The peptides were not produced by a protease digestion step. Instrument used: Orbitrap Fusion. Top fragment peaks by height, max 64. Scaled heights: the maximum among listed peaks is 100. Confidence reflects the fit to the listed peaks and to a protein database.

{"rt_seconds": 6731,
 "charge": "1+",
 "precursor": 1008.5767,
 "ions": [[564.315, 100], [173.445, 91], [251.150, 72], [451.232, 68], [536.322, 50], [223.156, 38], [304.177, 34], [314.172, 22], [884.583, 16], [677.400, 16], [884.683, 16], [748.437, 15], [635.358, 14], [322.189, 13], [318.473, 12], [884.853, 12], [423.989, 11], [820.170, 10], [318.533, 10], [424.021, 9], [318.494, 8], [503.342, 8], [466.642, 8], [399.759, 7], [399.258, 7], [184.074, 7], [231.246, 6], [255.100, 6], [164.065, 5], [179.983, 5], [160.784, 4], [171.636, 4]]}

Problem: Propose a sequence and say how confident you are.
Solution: HLAELIAEL
P(correct): 99%

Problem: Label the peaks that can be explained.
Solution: 251.150 = b(2), 322.189 = b(3), 451.232 = b(4), 564.315 = b(5), 677.400 = b(6), 748.437 = b(7), 314.172 = y(3)-H2O, 223.156 = a(2), 536.322 = a(5)

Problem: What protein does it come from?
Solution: E3 ubiquitin-protein ligase TRIM11 (TRIM11, Q96F44), residues 224 to 232.